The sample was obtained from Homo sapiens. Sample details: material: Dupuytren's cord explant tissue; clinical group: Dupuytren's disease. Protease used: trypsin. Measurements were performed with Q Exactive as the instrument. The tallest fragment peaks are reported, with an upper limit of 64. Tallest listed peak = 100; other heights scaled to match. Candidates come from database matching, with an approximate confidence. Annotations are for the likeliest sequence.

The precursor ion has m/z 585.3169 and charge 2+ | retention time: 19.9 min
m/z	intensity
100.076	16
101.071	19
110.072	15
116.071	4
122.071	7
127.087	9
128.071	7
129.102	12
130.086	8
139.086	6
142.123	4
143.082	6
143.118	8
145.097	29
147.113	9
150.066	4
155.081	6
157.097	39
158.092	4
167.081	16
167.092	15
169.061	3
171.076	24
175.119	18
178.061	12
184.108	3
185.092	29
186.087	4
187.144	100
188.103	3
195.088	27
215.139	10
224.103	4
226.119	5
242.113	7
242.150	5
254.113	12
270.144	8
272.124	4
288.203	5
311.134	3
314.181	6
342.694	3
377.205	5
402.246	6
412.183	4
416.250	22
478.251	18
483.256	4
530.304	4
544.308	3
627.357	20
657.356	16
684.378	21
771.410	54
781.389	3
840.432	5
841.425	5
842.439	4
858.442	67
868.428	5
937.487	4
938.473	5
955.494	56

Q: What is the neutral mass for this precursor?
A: It comes to 1168.619 Da, via (m/z − 1.00728) × 2.

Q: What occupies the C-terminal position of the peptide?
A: R, that is, arginine.

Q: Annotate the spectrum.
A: 187.14 a2; 858.44 y8; 955.49 y9; 771.41 y7; 157.10 internal-PS-CO; 185.09 internal-PS; 684.38 y6; 627.36 y5; 101.07 imm(Q); 175.12 y1; 478.25 y9++; 167.08 internal-PS-H2O; 254.11 internal-PSS-H2O; 215.14 b2; 127.09 internal-GP-CO; 242.11 internal-SGP; 314.18 y5++; 155.08 internal-GP; 402.25 y3; 377.21 y7-H2O++; 840.43 y8-H2O; 288.20 y2; 226.12 internal-PQ; 938.47 y9-NH3; 158.09 y1-NH3; 224.10 internal-SGP-H2O; 272.12 internal-PSS; 937.49 y9-H2O; 530.30 y4; 342.69 y6++

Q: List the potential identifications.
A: TLPSSGPQNLR
How sure: 0.99

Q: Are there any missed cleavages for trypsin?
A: Zero missed sites.

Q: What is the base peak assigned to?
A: The peak at m/z 187.144 is assigned to a2, which represents the first 2 residues (TL), charge 1+, minus CO.

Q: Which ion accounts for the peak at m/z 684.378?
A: mz=684.378; ion=y6; description=the last 6 residues (GPQNLR), charge 1+

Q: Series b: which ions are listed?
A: b2.